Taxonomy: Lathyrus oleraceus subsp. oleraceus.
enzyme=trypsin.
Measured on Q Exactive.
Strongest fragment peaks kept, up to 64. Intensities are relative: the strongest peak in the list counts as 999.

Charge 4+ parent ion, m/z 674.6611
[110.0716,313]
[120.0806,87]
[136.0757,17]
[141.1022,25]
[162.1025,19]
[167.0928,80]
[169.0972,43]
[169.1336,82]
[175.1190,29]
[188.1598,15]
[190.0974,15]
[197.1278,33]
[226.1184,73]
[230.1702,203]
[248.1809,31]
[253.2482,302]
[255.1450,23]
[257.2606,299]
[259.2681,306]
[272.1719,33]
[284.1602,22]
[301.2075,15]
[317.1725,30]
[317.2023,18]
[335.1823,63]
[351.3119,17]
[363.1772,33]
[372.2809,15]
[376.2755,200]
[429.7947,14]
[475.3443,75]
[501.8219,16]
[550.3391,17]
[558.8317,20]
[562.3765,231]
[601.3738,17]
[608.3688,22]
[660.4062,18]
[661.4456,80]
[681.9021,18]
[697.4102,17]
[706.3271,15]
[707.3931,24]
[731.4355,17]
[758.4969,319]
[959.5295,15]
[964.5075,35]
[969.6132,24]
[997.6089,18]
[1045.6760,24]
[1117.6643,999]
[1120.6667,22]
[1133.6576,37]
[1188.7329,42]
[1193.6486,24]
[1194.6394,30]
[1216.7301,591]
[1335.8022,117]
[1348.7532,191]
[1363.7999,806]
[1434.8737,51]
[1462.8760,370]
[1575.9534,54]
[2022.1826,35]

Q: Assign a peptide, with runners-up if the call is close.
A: (tmt)-AK(tmt)LSSGDVFVIPAGHPVSVK(tmt), 99%

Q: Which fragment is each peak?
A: 376.2755: y1 | 475.3443: y2 | 562.3765: y3 | 661.4456: y4 | 758.4969: y5 | 1120.6667: y9 | 301.2075: b1 | 429.7947: b4(2+) | 501.8219: b6(2+) | 1117.6643: b7 | 1216.7301: b8 | 1363.7999: b9 | 1462.8760: b10 | 1575.9534: b11 | 608.3688: y10-18(2+) | 1188.7329: a8 | 1335.8022: a9 | 1434.8737: a10 | 141.1022: int PA-28 | 169.0972: int PA | 169.1336: int PV-28 | 197.1278: int PV | 226.1184: int PAG | 284.1602: int PVS | 363.1772: int PAGH | 110.0716: immonium H | 120.0806: immonium F | 230.1702: whole tag

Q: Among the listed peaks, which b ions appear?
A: b1, b4, b6, b7, b8, b9, b10 and b11.

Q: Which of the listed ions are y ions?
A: y1, y2, y3, y4, y5 and y9.